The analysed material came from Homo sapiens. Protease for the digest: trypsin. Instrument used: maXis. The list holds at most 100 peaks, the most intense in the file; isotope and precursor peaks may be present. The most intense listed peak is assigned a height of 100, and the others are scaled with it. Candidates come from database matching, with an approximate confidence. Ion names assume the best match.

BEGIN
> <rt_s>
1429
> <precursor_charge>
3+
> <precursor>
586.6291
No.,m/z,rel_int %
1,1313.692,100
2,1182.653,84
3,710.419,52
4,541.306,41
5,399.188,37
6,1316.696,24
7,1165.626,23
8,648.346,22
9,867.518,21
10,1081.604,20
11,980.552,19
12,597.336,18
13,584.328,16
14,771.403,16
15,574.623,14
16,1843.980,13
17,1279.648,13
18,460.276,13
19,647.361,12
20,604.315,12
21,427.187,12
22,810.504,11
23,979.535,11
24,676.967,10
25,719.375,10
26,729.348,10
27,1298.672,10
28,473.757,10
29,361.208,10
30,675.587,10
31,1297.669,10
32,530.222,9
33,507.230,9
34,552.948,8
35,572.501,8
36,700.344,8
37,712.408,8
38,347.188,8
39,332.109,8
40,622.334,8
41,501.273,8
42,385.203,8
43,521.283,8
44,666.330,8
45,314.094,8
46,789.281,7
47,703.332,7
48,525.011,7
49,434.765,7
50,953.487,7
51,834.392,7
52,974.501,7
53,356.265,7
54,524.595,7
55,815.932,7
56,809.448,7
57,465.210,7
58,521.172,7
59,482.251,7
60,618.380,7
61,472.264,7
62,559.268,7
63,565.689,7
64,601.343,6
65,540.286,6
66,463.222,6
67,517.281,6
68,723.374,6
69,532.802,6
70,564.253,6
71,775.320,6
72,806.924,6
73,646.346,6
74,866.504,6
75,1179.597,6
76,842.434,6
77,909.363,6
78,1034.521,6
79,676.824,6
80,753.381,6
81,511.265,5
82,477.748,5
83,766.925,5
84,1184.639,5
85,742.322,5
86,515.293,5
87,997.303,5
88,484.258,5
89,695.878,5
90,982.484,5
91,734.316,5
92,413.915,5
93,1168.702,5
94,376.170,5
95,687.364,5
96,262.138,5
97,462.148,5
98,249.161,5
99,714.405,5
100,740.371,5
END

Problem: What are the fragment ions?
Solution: y2 at 262.138; y3 at 361.208; y4 at 460.276; y5 at 597.336; y6 at 710.419; y8 at 866.504; y9 at 980.552; y10 at 1081.604; y10++ at 541.306; y11 at 1182.653; y12 at 1313.692; y14++ at 771.403; b3 at 332.109; y11-NH3 at 1165.626; y12-H2O++ at 648.346; b4-H2O at 427.187

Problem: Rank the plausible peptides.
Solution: ESDIMTTNGVIHVVDK (confident)

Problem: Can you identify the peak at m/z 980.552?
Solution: Identity of m/z 980.552: y9 - the last 9 residues (NGVIHVVDK), charge 1+.

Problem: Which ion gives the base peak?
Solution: For m/z 1313.692, the assignment is y12: the last 12 residues (MTTNGVIHVVDK), charge 1+.

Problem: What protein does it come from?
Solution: Periostin (POSTN, Q15063), residues 611 to 626.

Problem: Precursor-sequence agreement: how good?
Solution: From the calculated m/z, 586.6295, an error of -0.6 ppm follows.